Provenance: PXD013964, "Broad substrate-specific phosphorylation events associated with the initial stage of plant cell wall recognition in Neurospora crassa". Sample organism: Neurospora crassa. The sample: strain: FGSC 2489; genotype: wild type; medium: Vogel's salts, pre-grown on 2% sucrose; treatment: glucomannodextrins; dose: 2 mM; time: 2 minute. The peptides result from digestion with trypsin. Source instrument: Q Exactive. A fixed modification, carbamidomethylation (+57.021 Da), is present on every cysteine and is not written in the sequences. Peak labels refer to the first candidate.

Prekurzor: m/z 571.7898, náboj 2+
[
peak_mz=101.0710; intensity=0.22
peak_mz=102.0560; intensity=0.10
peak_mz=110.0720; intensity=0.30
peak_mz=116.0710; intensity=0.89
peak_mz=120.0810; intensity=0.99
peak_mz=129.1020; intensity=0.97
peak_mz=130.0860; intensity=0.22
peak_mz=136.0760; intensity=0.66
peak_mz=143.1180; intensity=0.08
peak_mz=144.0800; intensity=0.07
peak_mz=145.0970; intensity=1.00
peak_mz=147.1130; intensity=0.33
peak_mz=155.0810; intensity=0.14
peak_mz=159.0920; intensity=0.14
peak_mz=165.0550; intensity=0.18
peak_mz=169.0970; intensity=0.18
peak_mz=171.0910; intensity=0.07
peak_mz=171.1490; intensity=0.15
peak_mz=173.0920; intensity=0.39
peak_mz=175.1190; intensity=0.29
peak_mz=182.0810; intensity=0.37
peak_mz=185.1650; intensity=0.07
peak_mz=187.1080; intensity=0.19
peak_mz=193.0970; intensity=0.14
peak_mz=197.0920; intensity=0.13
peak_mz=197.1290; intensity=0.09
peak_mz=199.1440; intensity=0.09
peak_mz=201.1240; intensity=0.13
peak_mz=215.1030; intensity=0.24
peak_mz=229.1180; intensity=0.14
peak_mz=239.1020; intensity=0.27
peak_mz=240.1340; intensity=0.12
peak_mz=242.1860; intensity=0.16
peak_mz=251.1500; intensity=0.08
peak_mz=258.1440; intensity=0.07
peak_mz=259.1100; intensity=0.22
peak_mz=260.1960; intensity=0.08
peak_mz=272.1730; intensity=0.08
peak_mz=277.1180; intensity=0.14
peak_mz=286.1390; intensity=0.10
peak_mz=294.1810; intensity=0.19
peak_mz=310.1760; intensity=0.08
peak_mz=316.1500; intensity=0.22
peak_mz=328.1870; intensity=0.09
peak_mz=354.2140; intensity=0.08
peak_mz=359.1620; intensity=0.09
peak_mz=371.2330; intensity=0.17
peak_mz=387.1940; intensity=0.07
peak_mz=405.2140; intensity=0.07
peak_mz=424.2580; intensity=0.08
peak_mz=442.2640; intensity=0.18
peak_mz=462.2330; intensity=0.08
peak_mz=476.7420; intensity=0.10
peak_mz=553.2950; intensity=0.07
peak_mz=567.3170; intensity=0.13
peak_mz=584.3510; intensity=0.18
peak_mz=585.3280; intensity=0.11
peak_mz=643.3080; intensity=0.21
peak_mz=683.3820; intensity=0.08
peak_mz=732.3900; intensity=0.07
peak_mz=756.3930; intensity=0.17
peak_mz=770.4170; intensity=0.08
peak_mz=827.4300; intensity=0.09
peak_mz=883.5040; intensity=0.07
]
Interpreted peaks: Imm-E 102.0560; Imm-F 120.0810; Imm-Y 136.0760; a2 145.0970; b2-H2O 155.0810; b2 173.0920; y1 182.0810; y2 239.1020; int(AE(me)A) 286.1390; int(E(me)AL-H2O) 310.1760; b3 316.1500; int(E(me)AL) 328.1870; y7-H2O 2+ 405.2140; int(ALKE) 442.2640; int(KEFG) 462.2330; y8-H2O 2+ 476.7420; y5 643.3080; y6 756.3930; y7 827.4300
Best hit: TAE(me)ALKEFGY (85%)
Modifications: methylation on E3 | Formula: C53H79N11O17 | Calculated monoisotopic mass: 1141.5655 Da | Precursor error: -0.4 ppm | Share of listed intensity explained: 41% | Order not fixed by the main ion series: T1-A2, K6-F8